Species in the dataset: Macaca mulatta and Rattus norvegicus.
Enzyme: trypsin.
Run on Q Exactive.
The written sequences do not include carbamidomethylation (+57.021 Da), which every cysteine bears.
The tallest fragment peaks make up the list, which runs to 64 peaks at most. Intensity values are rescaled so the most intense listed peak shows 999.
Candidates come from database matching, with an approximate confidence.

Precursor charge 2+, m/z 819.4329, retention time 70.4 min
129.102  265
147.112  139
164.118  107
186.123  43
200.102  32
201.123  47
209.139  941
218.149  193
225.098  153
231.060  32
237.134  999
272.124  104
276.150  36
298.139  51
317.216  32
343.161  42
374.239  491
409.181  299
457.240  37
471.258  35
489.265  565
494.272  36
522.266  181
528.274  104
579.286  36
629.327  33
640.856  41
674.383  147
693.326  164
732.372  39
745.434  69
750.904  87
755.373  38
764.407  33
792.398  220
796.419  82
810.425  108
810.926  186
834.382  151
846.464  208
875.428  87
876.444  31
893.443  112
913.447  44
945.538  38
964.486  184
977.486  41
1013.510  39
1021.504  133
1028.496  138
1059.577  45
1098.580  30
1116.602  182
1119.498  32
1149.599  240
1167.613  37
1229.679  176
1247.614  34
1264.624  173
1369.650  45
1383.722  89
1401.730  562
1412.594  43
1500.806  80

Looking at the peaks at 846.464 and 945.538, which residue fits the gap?
The match is valine (V): gap 99.074, residue mass 99.068.

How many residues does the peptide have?
Residue count: 17.

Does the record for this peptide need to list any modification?
No modification to report.

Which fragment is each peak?
147.112 -> y1, 218.149 -> y2, 317.216 -> y3, 374.239 -> y4, 489.265 -> y5, 674.383 -> y7, 846.464 -> y9, 945.538 -> y10, 1059.577 -> y11, 1116.602 -> y12, 1229.679 -> y13, 1401.730 -> y15, 1500.806 -> y16, 750.904 -> y16++, 237.134 -> b2, 409.181 -> b4, 522.266 -> b5, 579.286 -> b6, 693.326 -> b7, 792.398 -> b8, 893.443 -> b9, 964.486 -> b10, 1021.504 -> b11, 1149.599 -> b12, 1264.624 -> b13, 129.102 -> y1-H2O, 201.123 -> y2-NH3, 471.258 -> y5-H2O, 1098.580 -> y12-H2O, 1383.722 -> y15-H2O, 875.428 -> b9-H2O, 209.139 -> a2, 494.272 -> a5, 764.407 -> a8, 810.425 -> p-H2O++, 810.926 -> p-NH3++, 186.123 -> int. GK, 272.124 -> int. VGD, 343.161 -> int. GDLG

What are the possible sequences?
HVGDLGNVTAGKDGVAK [very strong, 99%]